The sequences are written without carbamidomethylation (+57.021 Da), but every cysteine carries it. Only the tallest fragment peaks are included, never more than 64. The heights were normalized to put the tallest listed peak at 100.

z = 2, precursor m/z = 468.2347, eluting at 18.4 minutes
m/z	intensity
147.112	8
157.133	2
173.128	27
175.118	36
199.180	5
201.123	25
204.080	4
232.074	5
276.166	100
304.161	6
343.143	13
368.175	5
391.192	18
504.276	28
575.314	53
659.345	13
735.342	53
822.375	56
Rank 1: LSCAIDTR 99%
Calculated monoisotopic mass: 934.4542 Da
Precursor mass error: +0.7 ppm
Share of listed intensity explained: 92%
Bonds covered: 7 of 7
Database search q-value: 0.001
Observed mass: 934.455 Da
Fragment matches: {"173.128": "a2", "175.118": "y1", "201.123": "b2", "204.080": "internal CA-CO", "232.074": "internal CA", "276.166": "y2", "343.143": "b3-H2O", "368.175": "y6 2+", "391.192": "y3", "504.276": "y4", "575.314": "y5", "735.342": "y6", "822.375": "y7"}

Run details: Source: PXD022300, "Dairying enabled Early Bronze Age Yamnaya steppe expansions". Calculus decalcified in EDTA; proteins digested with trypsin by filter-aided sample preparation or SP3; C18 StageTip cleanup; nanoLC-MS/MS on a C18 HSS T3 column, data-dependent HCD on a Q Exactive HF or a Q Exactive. Experimental condition: organism: Homo sapiens; material: dental calculus (ancient). Proteolysis: trypsin. Spectrometer: Q Exactive HF.